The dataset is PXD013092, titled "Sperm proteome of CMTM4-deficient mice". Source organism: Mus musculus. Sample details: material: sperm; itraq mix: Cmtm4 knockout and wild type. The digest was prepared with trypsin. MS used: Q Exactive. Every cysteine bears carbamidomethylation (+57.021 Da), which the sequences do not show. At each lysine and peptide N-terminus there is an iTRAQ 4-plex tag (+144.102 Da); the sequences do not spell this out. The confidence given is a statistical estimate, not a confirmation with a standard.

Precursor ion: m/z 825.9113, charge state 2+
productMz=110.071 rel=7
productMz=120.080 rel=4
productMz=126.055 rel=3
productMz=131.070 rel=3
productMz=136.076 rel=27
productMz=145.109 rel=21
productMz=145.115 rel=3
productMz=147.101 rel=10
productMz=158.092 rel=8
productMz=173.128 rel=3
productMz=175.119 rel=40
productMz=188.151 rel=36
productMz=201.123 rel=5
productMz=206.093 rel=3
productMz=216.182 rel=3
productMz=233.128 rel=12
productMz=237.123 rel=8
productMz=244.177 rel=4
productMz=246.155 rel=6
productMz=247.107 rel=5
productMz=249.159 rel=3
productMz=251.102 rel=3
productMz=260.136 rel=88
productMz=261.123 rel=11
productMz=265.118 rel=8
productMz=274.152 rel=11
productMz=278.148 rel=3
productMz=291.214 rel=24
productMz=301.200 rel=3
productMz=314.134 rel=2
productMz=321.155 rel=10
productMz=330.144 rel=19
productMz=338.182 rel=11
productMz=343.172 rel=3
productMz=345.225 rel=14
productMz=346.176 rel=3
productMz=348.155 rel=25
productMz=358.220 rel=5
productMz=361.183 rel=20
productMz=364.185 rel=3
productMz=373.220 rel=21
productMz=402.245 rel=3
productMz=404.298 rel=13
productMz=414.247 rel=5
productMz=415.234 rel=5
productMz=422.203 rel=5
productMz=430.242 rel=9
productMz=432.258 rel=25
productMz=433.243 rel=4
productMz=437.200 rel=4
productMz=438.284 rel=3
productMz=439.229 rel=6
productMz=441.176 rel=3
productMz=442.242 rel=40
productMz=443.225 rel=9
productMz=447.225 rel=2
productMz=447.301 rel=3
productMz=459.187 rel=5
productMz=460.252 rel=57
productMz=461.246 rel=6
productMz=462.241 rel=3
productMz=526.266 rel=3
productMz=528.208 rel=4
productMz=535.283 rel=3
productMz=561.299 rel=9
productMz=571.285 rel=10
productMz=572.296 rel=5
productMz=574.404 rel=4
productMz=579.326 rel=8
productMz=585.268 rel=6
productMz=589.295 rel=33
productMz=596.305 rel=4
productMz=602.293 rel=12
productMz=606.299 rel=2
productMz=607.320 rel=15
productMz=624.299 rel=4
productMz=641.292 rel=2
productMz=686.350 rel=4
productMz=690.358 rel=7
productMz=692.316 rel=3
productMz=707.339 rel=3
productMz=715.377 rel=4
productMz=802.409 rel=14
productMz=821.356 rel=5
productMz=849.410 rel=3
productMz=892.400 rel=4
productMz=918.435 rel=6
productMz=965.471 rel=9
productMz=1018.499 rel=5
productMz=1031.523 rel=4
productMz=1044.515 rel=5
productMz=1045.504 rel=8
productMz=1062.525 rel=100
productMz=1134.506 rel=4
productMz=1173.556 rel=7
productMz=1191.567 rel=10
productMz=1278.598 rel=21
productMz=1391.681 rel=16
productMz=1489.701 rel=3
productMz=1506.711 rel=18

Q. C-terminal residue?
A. Arginine, R.

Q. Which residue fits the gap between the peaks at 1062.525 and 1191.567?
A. Gap: 129.042 | Match: glutamate (E) | Residue mass: 129.043

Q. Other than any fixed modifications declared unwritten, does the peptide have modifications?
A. None to report.

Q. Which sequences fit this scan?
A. DLSEPYSIYTYR (99%)

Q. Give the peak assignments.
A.
mz,ion
175.119,y1+
338.182,y2+
439.229,y3+
602.293,y4+
715.377,y5+
802.409,y6+
965.471,y7+
1062.525,y8+
1191.567,y9+
1278.598,y10+
1391.681,y11+
260.136,b1+
373.220,b2+
460.252,b3+
589.295,b4+
686.350,b5+
849.410,b6+
158.092,y1-NH3+
321.155,y2-NH3+
422.203,y3-NH3+
585.268,y4-NH3+
1044.515,y8-H2O+
1045.504,y8-NH3+
1173.556,y9-H2O+
442.242,b3-H2O+
571.285,b4-H2O+
918.435,b7-H2O+
1031.523,b8-H2O+
345.225,a2+
432.258,a3+
561.299,a4+
173.128,int LS-CO
201.123,int LS
233.128,int PY-CO
237.123,int YT-CO
247.107,int YT-H2O
251.102,int YS
261.123,int PY
265.118,int YT
314.134,int SEP
330.144,int PYS-H2O
346.176,int YSI-H2O
348.155,int PYS
364.185,int YSI
624.299,int PYSIY
136.076,imm. Y
145.109,cleaved tag

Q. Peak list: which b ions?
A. b1, b2, b3, b4, b5 and b6.

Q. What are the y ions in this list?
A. y1, y2, y3, y4, y5, y6, y7, y8, y9, y10 and y11.

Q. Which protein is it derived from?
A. N-alpha-acetyltransferase 30 (Naa30, Q8CES0), residues 236 to 247.